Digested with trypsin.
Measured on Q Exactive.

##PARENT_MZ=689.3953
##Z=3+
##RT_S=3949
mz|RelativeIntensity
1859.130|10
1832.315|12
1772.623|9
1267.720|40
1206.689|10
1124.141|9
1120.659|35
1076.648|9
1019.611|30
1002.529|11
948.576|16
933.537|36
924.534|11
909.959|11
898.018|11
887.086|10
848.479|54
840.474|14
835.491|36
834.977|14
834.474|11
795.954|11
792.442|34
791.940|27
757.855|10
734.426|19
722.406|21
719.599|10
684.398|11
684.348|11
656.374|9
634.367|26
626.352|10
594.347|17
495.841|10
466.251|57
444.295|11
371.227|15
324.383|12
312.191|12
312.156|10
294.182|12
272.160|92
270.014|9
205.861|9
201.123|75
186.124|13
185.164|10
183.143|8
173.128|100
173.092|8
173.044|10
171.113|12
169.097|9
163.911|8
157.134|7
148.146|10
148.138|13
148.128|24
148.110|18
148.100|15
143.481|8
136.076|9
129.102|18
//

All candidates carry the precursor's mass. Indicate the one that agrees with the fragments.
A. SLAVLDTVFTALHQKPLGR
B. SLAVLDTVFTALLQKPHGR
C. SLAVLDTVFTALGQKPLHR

The answer is B.

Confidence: confident
Annotation:
466.25 y4
594.35 y5
722.41 y6
835.49 y7
948.58 y8
1019.61 y9
1120.66 y10
1267.72 y11
634.37 y11(2+)
734.43 y13(2+)
791.94 y14(2+)
848.48 y15(2+)
898.02 y16(2+)
933.54 y17(2+)
201.12 b2
272.16 b3
371.23 b4
924.53 y17-H2O(2+)
173.13 a2
171.11 internal AV
173.09 internal TA
792.44 y14(2+) isotope